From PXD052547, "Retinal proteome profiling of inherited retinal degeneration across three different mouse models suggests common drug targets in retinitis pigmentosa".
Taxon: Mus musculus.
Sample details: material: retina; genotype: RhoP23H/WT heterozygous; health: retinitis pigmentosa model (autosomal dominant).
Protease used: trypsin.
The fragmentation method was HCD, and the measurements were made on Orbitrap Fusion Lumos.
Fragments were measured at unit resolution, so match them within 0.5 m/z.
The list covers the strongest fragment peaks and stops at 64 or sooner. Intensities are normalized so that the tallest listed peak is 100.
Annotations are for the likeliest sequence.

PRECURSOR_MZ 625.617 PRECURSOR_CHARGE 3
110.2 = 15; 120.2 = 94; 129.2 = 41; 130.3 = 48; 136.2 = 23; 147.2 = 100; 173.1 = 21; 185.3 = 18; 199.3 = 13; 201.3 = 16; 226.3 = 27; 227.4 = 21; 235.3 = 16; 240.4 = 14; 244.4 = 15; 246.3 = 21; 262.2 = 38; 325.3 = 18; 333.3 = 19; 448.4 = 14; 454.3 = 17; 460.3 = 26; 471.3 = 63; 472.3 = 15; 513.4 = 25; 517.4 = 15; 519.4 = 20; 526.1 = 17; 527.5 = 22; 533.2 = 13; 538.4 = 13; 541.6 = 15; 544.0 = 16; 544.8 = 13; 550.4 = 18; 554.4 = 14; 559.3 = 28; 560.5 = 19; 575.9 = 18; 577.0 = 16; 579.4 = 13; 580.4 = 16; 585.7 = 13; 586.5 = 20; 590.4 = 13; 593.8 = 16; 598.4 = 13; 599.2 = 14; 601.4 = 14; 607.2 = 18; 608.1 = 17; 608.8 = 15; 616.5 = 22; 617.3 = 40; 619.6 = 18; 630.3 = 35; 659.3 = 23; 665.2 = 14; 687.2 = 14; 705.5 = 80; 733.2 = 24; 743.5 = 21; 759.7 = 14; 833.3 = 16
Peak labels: 110.2 -> imm(H); 120.2 -> imm(F); 129.2 -> y1-H2O; 136.2 -> imm(Y); 147.2 -> y1; 173.1 -> b2; 246.3 -> y2; 448.4 -> b8++; 454.3 -> y4-NH3; 471.3 -> y4; 472.3 -> y4 13C; 550.4 -> b10++; 579.4 -> b5; 585.7 -> b11++; 590.4 -> y5-H2O; 705.5 -> y6
Peptide: GDYKDNSDFGAPHPQVQ (confidence 99%)
Formula: C81H115N23O29; Theoretical neutral mass: 1873.8231 Da; Intensity explained: 37%; Backbone bonds with an ion: 8 of 16; Source protein: Beta-crystallin B2 (Crybb2, P62696); Protein positions: 169-185; Organism: Mus musculus; Precursor neutral mass: 1873.829 Da; Residues whose order the peaks leave open: G1-D2, Y3-D5, N6-D8, F9-G10, P12-H13, P14-Q15